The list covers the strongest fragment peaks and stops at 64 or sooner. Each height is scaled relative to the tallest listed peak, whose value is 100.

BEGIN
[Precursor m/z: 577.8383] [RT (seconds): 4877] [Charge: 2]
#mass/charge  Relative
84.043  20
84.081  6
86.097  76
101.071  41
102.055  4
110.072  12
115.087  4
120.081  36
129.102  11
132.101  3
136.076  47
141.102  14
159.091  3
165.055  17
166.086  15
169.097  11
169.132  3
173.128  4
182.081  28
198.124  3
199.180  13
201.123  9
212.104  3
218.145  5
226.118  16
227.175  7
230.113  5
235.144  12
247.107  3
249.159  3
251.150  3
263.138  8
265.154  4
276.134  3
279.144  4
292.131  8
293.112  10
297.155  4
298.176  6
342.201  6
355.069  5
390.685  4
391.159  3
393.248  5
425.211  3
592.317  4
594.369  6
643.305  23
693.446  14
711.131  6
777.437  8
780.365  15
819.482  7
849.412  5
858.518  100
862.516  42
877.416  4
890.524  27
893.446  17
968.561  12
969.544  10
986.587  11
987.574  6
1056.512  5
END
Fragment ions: 166.086 y1, 265.154 y2, 858.518 y7, 986.587 y8, 169.097 b2, 297.155 b3, 777.437 b7, 890.524 b8, 969.544 y8-NH3, 279.144 b3-H2O, 141.102 a2, 594.369 int. PIRNI, 84.043 Q-NH3 immonium, 86.097 L/I immonium, 101.071 Q immonium, 120.081 F immonium
Candidate sequences: {"APQPIRNIVF": "99%"}
Modified residues: none
Error: +1.1 ppm
Share of listed intensity explained: 47%
Cleavages seen: 5 of 9
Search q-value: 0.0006
Protein: ADP-ribosylation factor-binding protein GGA1 (GGA1, Q9UJY5)
Taxon: Homo sapiens

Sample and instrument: Source organism: Homo sapiens. Recorded for this sample: extract: MHC class I immunoprecipitated peptides. The samples were not digested with a protease. The experiment used orbitrap as its mass spectrometer.